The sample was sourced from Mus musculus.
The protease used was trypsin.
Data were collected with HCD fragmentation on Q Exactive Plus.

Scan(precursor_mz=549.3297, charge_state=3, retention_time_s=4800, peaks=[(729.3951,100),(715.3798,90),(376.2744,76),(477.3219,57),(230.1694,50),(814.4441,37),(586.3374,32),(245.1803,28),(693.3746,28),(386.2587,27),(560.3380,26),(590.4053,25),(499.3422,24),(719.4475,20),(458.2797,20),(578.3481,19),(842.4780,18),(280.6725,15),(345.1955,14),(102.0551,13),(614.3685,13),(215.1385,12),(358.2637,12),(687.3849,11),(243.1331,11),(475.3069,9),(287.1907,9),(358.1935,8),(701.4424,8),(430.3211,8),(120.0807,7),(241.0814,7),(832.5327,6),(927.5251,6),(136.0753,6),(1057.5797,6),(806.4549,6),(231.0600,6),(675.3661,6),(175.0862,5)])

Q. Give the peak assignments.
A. 376.2744 y1 +K(+229.16); 477.3219 y2 +T; 590.4053 y3 +L; 719.4475 y4 +E; 832.5327 y5 +I; 345.1955 b1 +(+229.16)-D; 458.2797 b2 +L; 586.3374 b3 +Q; 715.3798 b4 +E; 814.4441 b5 +V; 927.5251 b6 +I; 358.2637 y1-H2O; 287.1907 y3-NH3²⁺; 701.4424 y4-H2O; 687.3849 a4; 215.1385 int(LT); 243.1331 int(IE); 102.0551 immonium E; 230.1694 intact tag

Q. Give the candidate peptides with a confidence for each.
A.
  (+229.16)-DLQEVIELTK(+229.16) (firm, 99%)

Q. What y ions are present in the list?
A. y1, y2, y3, y4 and y5.

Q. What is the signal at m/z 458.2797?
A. The peak at m/z 458.2797 belongs to b2, i.e. the first 2 residues (DL), charge 1+.

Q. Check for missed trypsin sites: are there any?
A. None were missed.

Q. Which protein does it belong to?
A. Survival of motor neuron-related-splicing factor 30 (Smndc1, Q8BGT7), residues 38 to 47.